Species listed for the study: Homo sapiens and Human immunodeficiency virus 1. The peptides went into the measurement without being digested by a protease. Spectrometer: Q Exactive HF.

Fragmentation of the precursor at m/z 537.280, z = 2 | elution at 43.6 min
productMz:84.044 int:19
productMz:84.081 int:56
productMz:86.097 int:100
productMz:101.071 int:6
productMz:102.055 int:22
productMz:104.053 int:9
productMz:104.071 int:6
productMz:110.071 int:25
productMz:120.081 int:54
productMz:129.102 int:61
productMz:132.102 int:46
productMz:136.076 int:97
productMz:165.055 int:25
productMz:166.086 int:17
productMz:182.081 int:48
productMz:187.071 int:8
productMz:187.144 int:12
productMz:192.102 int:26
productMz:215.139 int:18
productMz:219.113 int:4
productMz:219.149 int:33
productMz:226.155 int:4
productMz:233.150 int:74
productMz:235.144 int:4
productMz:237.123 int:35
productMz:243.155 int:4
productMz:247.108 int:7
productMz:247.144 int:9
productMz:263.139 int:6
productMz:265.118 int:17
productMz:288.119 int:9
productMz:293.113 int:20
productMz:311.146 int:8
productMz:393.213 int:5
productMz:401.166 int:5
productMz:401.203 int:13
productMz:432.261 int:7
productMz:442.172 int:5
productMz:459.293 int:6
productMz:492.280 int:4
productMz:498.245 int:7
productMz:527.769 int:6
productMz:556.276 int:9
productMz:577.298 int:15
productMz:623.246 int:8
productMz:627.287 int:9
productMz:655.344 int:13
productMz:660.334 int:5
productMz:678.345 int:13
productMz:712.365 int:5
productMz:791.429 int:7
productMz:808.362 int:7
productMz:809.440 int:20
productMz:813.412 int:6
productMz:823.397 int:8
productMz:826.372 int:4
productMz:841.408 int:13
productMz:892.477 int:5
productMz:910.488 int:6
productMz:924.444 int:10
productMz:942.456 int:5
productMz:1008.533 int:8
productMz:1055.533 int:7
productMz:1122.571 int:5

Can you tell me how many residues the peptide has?
A total of 9 residues.

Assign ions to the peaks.
y1 +L (132.10) | y2 +T (233.15) | y7 (809.44) | y8 +T (910.49) | b2 +YT (265.12) | b3 +K (393.21) | b4 +Y (556.28) | b5 +V (655.34) | b6 +G (712.37) | b7 +E (841.41) | b8 +T (942.46) | y2-H2O (215.14) | y4-H2O (401.20) | y7-H2O (791.43) | y8-H2O (892.48) | b2-H2O (247.11) | b7-H2O (823.40) | b8-H2O (924.44) | a2 (237.12) | a7 (813.41) | int. GE (187.07) | int. YV-CO (235.14) | int. YV (263.14) | int. GET (288.12) | int. TKYV (492.28) | Imm-E-H2O (84.04) | Imm-K-NH3 (84.08) | Imm-L/I (86.10) | Imm-E (102.06) | Imm-Y (136.08)

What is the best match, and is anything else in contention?
- YTKYVGETL (0.99)

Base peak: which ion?
The ion Imm-L/I accounts for m/z 86.097: the immonium ion of leucine or isoleucine.

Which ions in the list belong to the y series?
y1, y2, y7 and y8.

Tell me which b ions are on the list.
b2, b3, b4, b5, b6, b7 and b8.